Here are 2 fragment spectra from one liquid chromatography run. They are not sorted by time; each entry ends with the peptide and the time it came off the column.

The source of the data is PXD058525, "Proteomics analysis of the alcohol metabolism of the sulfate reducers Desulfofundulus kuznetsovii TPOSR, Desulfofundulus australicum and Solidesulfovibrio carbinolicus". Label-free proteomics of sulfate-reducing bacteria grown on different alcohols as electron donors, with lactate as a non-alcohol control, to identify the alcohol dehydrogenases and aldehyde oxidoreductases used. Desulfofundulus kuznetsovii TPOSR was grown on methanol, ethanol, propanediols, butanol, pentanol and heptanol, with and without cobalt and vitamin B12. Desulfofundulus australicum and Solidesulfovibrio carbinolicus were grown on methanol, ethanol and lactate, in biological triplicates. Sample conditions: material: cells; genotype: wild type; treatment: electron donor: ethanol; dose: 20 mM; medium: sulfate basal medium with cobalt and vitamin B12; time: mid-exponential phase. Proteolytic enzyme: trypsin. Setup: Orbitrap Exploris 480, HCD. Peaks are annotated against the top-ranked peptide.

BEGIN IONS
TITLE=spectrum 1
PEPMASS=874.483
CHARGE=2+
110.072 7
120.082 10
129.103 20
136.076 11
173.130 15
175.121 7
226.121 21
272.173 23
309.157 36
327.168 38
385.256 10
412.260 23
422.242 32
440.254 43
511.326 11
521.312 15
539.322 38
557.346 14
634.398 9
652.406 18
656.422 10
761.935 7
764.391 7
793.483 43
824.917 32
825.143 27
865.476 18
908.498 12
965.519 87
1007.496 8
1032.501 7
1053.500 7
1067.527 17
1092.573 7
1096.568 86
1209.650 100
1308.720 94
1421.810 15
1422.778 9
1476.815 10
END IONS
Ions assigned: 110.07 = immonium H; 175.12 = y1; 226.12 = b3; 272.17 = y2; 309.16 = b4-H2O; 327.17 = b4; 385.26 = y3; 412.26 = a5; 422.24 = b5-H2O; 440.25 = b5; 511.33 = a6; 521.31 = b6-H2O; 539.32 = b6; 557.35 = y5; 634.40 = b7-H2O; 652.41 = b7; 656.42 = y6; 761.94 = y14++; 793.48 = y7; 865.48 = precursor-H2O++; 908.50 = y8; 965.52 = y9; 1092.57 = b11; 1096.57 = y10; 1209.65 = y11; 1308.72 = y12; 1421.81 = y13; 1476.82 = b15
Rank 1: PGATIVLMGDHVTALPR
Confidence in the match: high
Retention time: 33.8 min

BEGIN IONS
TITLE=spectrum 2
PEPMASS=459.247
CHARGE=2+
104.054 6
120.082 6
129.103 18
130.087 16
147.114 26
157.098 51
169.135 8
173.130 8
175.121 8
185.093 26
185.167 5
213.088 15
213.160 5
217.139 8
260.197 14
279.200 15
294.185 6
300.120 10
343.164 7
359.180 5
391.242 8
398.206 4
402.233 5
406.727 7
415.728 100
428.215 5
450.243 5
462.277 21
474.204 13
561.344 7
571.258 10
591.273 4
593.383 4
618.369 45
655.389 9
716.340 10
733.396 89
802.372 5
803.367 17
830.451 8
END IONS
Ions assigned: 104.05 = immonium M; 129.10 = y1-H2O; 130.09 = y1-NH3; 147.11 = y1; 157.10 = a2; 185.09 = b2; 213.09 = PD internal; 260.20 = y2; 300.12 = b3; 343.16 = DGVA internal; 359.18 = GVAM internal; 391.24 = y3; 406.73 = y8-H2O++; 415.73 = y8++; 450.24 = precursor-H2O++; 462.28 = y4; 561.34 = y5; 571.26 = PDGVAM internal; 618.37 = y6; 733.40 = y7; 830.45 = y8
Rank 1: SPDGVAMIK
Confidence in the match: high
Retention time: 21.3 min